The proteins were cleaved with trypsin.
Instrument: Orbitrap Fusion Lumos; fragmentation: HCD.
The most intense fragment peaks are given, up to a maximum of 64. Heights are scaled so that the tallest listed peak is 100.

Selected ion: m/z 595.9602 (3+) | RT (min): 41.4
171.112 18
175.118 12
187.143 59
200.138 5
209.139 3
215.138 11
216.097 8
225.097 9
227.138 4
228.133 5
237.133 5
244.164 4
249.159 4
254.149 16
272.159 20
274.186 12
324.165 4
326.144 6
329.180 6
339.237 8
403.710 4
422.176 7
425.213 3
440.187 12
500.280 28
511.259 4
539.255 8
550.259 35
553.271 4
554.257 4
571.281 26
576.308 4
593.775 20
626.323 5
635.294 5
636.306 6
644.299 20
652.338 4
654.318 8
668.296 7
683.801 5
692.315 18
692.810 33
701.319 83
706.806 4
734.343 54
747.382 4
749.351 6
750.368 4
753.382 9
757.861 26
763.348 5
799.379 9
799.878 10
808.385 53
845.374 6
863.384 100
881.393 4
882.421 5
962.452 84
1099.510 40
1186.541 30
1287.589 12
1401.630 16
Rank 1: GITINTSHVEYD(-h2o)TPTR (speculative, 30%) / GITINTSHVEYDT(-h2o)PTR (speculative, 30%) / GITINTSHVEYDTPT(-h2o)R (speculative, 30%)
These differ only in where the modification sits.
Observed mass: 1784.859 Da
Matched peaks (first sequence): b2 (171.112), y1 (175.118), internal IT-28 (187.143), internal IN-28 (200.138), internal HV-28 (209.139), internal IT (215.138), internal NT (216.097), internal SH (225.097), internal IN (228.133), internal HV (237.133), a3 (244.164), b3-18 (254.149), b3 (272.159), internal SHV (324.165), internal TSH (326.144), internal TIN (329.180), b8-18^2 (403.710), internal TSHV (425.213), internal NTSH (440.187), y14^3 (539.255), y9^2 (550.259), y5-18 (553.271), y5-17 (554.257), y5 (571.281), y10^2 (593.775), y11-18^2 (635.294), y11^2 (644.299), y12-18^2 (692.315), y12-17^2 (692.810), y12^2 (701.319), y6 (734.343), y13-17^2 (749.351), y13^2 (757.861), y14-18^2 (799.379), y14-17^2 (799.878), y14^2 (808.385), y7-18 (845.374), y7 (863.384), y8 (962.452), y9 (1099.510), y10 (1186.541), y11 (1287.589), y12 (1401.630)